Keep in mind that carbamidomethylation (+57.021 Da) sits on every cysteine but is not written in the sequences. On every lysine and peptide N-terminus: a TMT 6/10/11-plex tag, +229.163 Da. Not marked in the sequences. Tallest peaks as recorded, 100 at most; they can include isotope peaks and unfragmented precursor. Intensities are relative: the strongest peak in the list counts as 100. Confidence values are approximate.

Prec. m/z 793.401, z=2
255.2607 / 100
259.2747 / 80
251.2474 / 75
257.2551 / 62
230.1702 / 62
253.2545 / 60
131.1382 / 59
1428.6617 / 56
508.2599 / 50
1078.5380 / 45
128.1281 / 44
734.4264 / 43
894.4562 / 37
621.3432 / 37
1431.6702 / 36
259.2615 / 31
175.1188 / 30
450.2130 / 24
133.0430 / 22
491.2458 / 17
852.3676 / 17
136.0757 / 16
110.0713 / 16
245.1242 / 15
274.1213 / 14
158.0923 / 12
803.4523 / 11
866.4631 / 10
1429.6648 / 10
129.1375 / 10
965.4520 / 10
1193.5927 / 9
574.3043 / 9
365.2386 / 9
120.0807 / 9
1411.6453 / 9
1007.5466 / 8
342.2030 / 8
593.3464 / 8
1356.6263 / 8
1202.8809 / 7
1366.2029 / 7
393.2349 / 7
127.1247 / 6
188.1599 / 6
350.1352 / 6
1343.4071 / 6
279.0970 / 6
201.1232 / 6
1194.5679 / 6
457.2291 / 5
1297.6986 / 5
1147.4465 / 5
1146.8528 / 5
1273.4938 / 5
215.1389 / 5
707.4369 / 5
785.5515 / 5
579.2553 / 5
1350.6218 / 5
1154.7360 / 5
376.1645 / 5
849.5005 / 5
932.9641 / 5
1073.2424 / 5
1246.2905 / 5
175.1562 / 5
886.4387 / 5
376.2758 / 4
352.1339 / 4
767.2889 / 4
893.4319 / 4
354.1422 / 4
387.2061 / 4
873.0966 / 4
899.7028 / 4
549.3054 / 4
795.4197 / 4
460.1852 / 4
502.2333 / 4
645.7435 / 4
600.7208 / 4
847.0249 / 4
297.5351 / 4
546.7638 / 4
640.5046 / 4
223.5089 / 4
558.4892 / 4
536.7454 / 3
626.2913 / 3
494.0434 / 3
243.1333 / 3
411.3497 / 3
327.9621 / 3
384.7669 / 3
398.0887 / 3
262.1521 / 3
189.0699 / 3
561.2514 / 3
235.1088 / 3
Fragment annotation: 230.17 -> whole tag, 131.14 -> tag reporter, 508.26 -> b2+, 1078.54 -> y9+, 128.13 -> tag reporter, 734.43 -> b4+, 894.46 -> b5+, 621.34 -> b3+, 175.12 -> y1+, 450.21 -> y4+, 133.04 -> imm. C(cam), 852.37 -> y7+, 136.08 -> imm. Y, 245.12 -> y2-NH3+, 158.09 -> y1-NH3+, 866.46 -> a5+, 129.14 -> tag reporter, 965.45 -> y8+, 365.24 -> a1+, 1007.55 -> b6+, 342.20 -> DLL internal, 593.35 -> a3+, 393.23 -> b1+, 127.12 -> tag reporter, 579.26 -> y5+, 376.16 -> y3-NH3+, 387.21 -> LLC internal, 460.19 -> CIEG internal, 502.23 -> DLLC internal, 262.15 -> y2+, 561.25 -> y5-H2O+
Putative peptide: YDLLCIEGMSR
Assignment confidence: high
Other contenders: none found
Mods: only the fixed ones
Elemental formula: C65[13C]4H113N16[15N]O21S2
Backbone bonds with an ion: 9 of 10
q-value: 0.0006
Organism: Mytilus galloprovincialis
Observed mass: 1584.787 Da
Order not shown by the fragments: G8-M9

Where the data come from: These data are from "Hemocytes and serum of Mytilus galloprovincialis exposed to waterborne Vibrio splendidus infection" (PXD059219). The sample was sourced from Mytilus galloprovincialis. Hemolymph pools centrifuged into hemocytes and serum; urea/thiourea/CHAPS lysis, acetone precipitation, TCEP/IAA, trypsin digestion; TMT-10plex labelling (5 control, 5 infected), high-pH reversed-phase fractionation into 8 fractions; nanoLC-MS/MS on LTQ-Orbitrap Elite. Sample conditions: run type: fraction series; material: hemocytes; tmt mix: 5 control and 5 Vibrio splendidus infected pools; fraction: high pH fraction 5. Peptides were generated by digestion with trypsin. What were the spectra measured on? LTQ Orbitrap Elite.